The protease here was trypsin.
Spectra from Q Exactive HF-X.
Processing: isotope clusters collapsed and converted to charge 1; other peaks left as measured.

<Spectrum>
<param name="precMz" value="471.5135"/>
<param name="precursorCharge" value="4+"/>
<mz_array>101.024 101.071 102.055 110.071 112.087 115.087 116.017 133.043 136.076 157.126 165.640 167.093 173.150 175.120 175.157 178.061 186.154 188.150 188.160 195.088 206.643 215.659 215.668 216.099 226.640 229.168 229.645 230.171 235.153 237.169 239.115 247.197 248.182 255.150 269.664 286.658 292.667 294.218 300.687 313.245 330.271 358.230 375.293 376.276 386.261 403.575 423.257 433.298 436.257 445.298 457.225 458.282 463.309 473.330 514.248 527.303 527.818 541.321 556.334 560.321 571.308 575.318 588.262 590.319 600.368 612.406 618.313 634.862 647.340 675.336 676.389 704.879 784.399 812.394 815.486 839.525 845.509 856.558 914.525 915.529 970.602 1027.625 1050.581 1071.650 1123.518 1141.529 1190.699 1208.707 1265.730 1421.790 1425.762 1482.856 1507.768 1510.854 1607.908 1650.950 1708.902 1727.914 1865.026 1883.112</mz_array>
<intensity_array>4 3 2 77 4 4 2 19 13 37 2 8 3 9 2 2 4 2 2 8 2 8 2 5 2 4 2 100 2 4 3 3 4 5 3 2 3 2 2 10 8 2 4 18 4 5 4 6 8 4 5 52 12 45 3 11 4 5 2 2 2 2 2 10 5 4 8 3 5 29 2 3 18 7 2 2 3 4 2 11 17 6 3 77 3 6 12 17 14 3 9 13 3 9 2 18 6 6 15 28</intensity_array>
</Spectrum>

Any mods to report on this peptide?
Yes, it has a TMT 6/10/11-plex tag on the N-terminus, succinylation on K1, carbamidomethylation on C2 and a TMT 6/10/11-plex tag on K11.

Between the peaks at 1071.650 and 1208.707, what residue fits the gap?
The gap is 137.057, which matches histidine (H), residue mass 137.059.

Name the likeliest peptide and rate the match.
(tmt)-K(succ)C(cam)GHTNNLRPK(tmt)
P(correct): 90%
Other possibilities: -

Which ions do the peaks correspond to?
376.276 is y1; 473.330 is y2; 237.169 is y2++; 856.558 is y5; 970.602 is y6; 1071.650 is y7; 1208.707 is y8; 403.575 is y8+++; 1265.730 is y9; 1425.762 is y10; 458.282 is b1; 229.645 is b1++; 618.313 is b2; 675.336 is b3; 812.394 is b4; 457.225 is b5++; 514.248 is b6++; 1141.529 is b7; 1507.768 is b10; 612.406 is y3-NH3; 839.525 is y5-NH3; 527.818 is y7-NH3++; 1190.699 is y8-H2O; 1123.518 is b7-H2O; 590.319 is a2; 647.340 is a3; 784.399 is a4; 167.093 is internal GH-CO; 195.088 is internal GH; 216.099 is internal TN; 239.115 is internal HT; 110.071 is Imm-H; 112.087 is Imm-R-NH3; 133.043 is Imm-C(cam); 230.171 is cleaved tag

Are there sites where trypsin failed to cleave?
Missed cleavages: none.

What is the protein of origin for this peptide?
Ubiquitin-ribosomal protein eL40 fusion protein (UBA52, P62987), residues 114 to 124.

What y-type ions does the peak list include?
y1, y2, y5, y6, y7, y8, y9 and y10.